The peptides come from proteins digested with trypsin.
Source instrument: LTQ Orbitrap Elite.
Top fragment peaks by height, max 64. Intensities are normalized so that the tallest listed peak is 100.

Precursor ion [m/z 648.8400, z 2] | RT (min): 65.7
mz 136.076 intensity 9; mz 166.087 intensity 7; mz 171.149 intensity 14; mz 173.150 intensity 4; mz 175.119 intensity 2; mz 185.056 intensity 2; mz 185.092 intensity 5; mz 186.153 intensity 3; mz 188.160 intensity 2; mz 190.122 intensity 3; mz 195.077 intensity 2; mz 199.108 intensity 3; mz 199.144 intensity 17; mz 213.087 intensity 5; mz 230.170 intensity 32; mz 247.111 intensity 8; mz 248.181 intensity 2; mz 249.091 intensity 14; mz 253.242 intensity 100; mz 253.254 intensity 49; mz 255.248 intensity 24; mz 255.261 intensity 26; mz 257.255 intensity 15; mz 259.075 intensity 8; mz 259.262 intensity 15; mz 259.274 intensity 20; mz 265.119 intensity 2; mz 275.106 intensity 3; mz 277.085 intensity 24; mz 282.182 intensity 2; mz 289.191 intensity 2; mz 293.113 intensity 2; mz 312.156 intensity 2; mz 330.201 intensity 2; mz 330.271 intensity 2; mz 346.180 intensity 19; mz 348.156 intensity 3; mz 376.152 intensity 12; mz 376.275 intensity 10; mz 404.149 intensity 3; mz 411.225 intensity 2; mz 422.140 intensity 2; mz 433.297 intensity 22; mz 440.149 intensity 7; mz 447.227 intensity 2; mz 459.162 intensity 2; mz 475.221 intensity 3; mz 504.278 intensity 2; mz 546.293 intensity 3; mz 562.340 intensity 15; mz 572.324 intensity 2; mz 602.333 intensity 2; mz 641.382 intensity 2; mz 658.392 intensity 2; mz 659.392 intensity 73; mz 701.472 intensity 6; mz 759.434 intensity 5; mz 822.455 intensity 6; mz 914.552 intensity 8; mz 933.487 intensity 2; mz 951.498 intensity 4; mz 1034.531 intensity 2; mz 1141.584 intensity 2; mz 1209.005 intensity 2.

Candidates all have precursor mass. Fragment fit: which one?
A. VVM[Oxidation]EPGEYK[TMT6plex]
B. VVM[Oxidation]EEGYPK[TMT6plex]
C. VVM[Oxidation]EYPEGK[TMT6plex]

Candidate C. Matches among the b and y ions: 6 for A, 6 for B and 10 for C.

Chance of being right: 0.99
Fragment ions: Y immonium (136.08); a2 (171.15); b2 (199.14); intact tag (230.17); b3-64 (282.18); y4^2 (330.20); b3 (346.18); int(VM[Oxidation]E) (376.15); y1 (376.28); b4-64 (411.23); int(M[Oxidation]EY-18) (422.14); y2 (433.30); int(M[Oxidation]EY) (440.15); a4 (447.23); b4 (475.22); y3 (562.34); y4-18 (641.38); y4 (659.39); y5 (822.46); y6-18 (933.49); y6 (951.50); y7-64 (1034.53)